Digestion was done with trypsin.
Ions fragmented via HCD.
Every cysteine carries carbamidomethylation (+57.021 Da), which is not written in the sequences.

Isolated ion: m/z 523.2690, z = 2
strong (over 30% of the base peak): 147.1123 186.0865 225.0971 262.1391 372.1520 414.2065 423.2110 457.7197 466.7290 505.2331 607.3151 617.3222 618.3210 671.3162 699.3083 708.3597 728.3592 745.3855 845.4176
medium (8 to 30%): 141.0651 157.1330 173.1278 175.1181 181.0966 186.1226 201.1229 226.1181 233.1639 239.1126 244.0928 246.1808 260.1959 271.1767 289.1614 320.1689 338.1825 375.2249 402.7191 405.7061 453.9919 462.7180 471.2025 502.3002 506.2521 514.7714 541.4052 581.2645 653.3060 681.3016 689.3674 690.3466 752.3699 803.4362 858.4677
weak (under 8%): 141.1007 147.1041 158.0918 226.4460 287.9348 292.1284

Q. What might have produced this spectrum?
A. LSHTTMIDK
Confidence in the match: firm, 99%

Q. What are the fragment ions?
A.
- y1, 147.11
- a2, 173.13
- b2, 201.12
- internal SH, 225.10
- internal HT, 239.11
- y2, 262.14
- b3-H2O, 320.17
- b3, 338.18
- y3, 375.22
- y7-H2O(2+), 414.21
- y7(2+), 423.21
- y8-H2O(2+), 457.72
- y8(2+), 466.73
- internal HTTM, 471.20
- y5, 607.32
- b6-H2O, 653.31
- b6, 671.32
- y6-H2O, 690.35
- y6, 708.36
- y7, 845.42
Probable co-eluting peptide: GGALQDQQVK, charge 2, m/z 522.28; its peaks: b3 186.09, y2 246.18, y4 502.30, y5 617.32, y6 745.39, y7 858.47